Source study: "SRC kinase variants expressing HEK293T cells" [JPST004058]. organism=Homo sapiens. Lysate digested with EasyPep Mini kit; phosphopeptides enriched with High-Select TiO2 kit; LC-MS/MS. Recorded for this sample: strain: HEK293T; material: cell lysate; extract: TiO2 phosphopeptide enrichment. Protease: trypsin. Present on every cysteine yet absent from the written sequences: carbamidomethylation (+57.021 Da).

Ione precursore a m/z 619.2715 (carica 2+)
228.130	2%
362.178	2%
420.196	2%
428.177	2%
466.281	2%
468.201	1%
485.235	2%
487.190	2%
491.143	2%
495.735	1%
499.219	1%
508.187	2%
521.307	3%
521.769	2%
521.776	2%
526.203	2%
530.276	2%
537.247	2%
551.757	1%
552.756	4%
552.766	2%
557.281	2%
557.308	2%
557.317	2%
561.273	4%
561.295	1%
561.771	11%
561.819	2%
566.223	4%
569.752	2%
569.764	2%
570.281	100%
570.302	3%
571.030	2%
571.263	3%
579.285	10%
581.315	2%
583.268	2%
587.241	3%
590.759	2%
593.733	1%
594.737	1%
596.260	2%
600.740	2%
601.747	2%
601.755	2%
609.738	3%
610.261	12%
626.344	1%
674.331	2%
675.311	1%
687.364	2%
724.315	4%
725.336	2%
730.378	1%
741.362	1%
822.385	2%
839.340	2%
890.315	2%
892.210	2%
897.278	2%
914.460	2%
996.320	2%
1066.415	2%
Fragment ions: 557.317 y4, 724.315 y5 +S(ph), 839.340 y6 +D, 590.759 y9(2+) +LNN, 626.344 y5-H3PO4, 741.362 y6-H3PO4, 485.235 y8-H3PO4(2+), 570.281 parent-H3PO4(2+), 610.261 parent-H2O(2+)
Candidate sequences:
  GLNNDS(ph)PERR: 99%
Calculated monoisotopic mass: 1236.5248 Da; Intensity explained: 51%; Bonds covered: 4 of 9; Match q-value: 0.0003; Protein's organism: Homo sapiens; Observed mass: 1236.528 Da